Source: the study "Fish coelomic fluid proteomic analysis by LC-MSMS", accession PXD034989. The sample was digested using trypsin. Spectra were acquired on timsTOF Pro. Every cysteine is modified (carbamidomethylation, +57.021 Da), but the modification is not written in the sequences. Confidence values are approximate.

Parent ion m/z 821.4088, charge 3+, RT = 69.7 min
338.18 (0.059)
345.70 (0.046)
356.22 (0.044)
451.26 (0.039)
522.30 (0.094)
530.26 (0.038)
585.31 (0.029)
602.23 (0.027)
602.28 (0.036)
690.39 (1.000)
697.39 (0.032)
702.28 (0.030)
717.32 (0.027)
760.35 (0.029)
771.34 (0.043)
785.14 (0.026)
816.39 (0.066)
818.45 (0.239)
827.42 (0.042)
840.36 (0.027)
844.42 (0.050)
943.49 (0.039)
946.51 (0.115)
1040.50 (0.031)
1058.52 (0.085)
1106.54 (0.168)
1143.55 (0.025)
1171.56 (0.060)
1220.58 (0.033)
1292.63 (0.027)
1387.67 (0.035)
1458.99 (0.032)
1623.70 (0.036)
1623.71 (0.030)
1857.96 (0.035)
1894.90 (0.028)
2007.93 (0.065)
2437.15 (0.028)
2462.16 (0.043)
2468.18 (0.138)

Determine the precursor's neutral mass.
Take the m/z, subtract 1.00728, multiply what remains by 3, and you get 2461.205 Da.

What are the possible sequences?
1. ELIVNQM(ox)VDIANCQQPAALYR (0.99)

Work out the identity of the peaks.
* 690.39 = y6
* 818.45 = y7
* 1106.54 = y9
* 946.51 = y8
* 522.30 = y4
* 1058.52 = b9
* 2007.93 = y17
* 338.18 = y2
* 844.42 = b7
* 345.70 = y6(2+)
* 356.22 = b3
* 943.49 = b8
* 451.26 = y3
* 602.28 = y10-NH3(2+)
* 1387.67 = y12-NH3
* 1220.58 = y10
* 697.39 = b6
* 1040.50 = b9-H2O

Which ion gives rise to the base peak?
m/z 690.39: y6, the last 6 residues (PAALYR), charge 1+.

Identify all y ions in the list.
y2, y3, y4, y6, y7, y8, y9, y10 and y17.